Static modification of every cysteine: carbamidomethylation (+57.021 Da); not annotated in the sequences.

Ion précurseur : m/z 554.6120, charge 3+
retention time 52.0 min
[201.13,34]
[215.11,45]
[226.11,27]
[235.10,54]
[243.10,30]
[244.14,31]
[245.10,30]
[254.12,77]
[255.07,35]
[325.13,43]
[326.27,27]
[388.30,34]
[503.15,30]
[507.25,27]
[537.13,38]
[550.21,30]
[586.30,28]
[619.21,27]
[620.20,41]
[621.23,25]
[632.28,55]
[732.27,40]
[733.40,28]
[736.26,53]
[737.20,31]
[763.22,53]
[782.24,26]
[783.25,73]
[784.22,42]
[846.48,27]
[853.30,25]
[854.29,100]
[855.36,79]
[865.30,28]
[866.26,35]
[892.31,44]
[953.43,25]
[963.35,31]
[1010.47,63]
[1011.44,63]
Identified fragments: {"y4": 388.30, "y5": 503.15, "y6": 632.28, "y7": 763.22, "y8": 892.31, "y9": 963.35, "y13++": 732.27, "b5": 586.30, "b9-H2O++ or b9-NH3++": 507.25}
Leading candidate: AQSLWLAEMEDAAVK
Estimated probability: 0.99
Cleavages seen: 8 of 14; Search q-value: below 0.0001; From protein: Membrane protein NfeD1b (nfeD1, P54465); Organism: Bacillus subtilis; Neutral mass: 1660.814 Da; Residues the ladder does not order: A1-Q2, S3-W5, A12-K15

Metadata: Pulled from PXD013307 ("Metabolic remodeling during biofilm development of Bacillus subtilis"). The specimen is from Bacillus subtilis subsp. subtilis NCIB 3610 = ATCC 6051 = DSM 10. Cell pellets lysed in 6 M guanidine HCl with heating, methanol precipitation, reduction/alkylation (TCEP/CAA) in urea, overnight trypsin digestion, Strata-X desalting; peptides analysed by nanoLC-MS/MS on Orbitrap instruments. Conditions of this sample: strain: NCIB 3610; material: pellicle biofilm cells; time: 28 h. The sample was digested using trypsin. Precursors were fragmented using HCD. Expect fragment mass errors of up to 0.5 m/z.